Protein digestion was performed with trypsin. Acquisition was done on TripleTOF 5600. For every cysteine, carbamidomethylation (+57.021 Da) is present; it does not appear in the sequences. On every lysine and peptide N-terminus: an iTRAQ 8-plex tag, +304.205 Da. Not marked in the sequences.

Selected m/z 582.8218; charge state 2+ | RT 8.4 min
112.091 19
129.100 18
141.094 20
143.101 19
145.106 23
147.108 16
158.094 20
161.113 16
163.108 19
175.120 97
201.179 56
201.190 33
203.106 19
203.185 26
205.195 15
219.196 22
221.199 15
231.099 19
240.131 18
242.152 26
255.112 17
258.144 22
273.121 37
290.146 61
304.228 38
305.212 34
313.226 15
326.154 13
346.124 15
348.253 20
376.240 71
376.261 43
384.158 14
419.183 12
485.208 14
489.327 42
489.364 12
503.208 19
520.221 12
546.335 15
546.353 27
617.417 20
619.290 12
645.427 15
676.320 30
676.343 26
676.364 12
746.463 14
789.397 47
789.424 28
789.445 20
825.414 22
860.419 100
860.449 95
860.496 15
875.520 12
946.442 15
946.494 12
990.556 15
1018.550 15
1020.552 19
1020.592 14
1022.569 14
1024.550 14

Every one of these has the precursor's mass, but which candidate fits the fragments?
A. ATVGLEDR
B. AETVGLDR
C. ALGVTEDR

Which one? C, ALGVTEDR. How many b and y ions match? 7 for A, 5 for B and 11 for C.

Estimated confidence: 0.99
Explained peaks:
* 175.120 = y1
* 290.146 = y2
* 419.183 = y3
* 676.320 = y6
* 789.397 = y7
* 489.327 = b2
* 546.353 = b3
* 645.427 = b4
* 746.463 = b5
* 875.520 = b6
* 990.556 = b7
* 158.094 = y1-NH3
* 273.121 = y2-NH3
* 503.208 = y4-NH3
* 348.253 = a1
* 240.131 = int(GVT-H2O)
* 258.144 = int(GVT)
* 346.124 = int(TED)
* 305.212 = intact tag